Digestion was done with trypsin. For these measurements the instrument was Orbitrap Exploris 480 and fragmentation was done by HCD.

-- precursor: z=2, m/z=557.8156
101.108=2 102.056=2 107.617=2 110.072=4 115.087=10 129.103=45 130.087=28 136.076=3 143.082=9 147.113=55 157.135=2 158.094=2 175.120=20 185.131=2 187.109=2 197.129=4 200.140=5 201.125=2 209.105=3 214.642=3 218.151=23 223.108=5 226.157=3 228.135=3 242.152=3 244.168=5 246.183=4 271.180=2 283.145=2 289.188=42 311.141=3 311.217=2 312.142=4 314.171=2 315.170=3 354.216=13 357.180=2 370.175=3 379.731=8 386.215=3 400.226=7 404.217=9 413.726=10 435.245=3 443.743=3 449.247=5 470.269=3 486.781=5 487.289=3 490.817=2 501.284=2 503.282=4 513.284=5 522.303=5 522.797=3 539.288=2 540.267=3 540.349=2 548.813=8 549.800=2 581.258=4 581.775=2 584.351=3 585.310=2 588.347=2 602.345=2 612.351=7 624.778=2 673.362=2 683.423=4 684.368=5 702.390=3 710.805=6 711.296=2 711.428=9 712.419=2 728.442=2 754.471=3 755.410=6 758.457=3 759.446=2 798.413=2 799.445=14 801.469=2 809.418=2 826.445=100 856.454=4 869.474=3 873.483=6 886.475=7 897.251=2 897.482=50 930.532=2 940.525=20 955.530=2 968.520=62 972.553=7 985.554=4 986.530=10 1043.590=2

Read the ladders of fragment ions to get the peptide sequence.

Precursor m/z 557.8156 at 2+ works out to 1113.617 Da neutral mass.

With water plus a proton (19.018) as the starting point, the y ladder from the C-terminus reads:
y1 147.113: +128.095 = K
y2 218.151: +71.038 = A
y3 289.188: +71.037 = A
y4 404.217: +115.029 = D
y5 503.282: +99.065 = V
y7 758.457: +255.175 = a gap that could be R + V
y8 873.483: +115.026 = D
y9 972.553: +99.070 = V
y10 1043.590: +71.037 = A
Difference between MH+ and the last y ion: 71.03 = A

b ladder, starting at 1.007 for a proton, read from the N-terminus:
b2 143.082: +142.075 = perhaps A + A
b3 242.152: +99.070 = V
b4 357.180: +115.028 = D
b5 513.284: +156.104 = R
b6 612.351: +99.067 = V
b8 826.445: +214.094 = a gap that could be D + V
b9 897.482: +71.037 = A
b10 968.520: +71.038 = A
Whole peptide (MH+, less water) minus the last b ion: 128.09 = K

AAVDRVVDAAK is the matched peptide, and its calculated mass is 1113.614 Da.

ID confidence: secure, 99%
Annotation:
101.108  imm K
115.087  a_2
129.103  y_1-H2O
130.087  y_1-NH3
143.082  b_2
147.113  y_1
200.140  y_2-H2O
201.125  y_2-NH3
218.151  y_2
242.152  b_3
271.180  y_3-H2O
289.188  y_3
314.171  VVD internal
357.180  b_4
379.731  y_7(2+)
404.217  y_4
413.726  b_8(2+)
449.247  b_9(2+)
486.781  y_9(2+)
503.282  y_5
513.284  b_5
522.303  y_10(2+)
548.813  parent-H2O(2+)
584.351  a_6
612.351  b_6
758.457  y_7
809.418  b_8-NH3
826.445  b_8
856.454  y_8-NH3
873.483  y_8
897.482  b_9
940.525  a_10
955.530  y_9-NH3
968.520  b_10
972.553  y_9
1043.590  y_10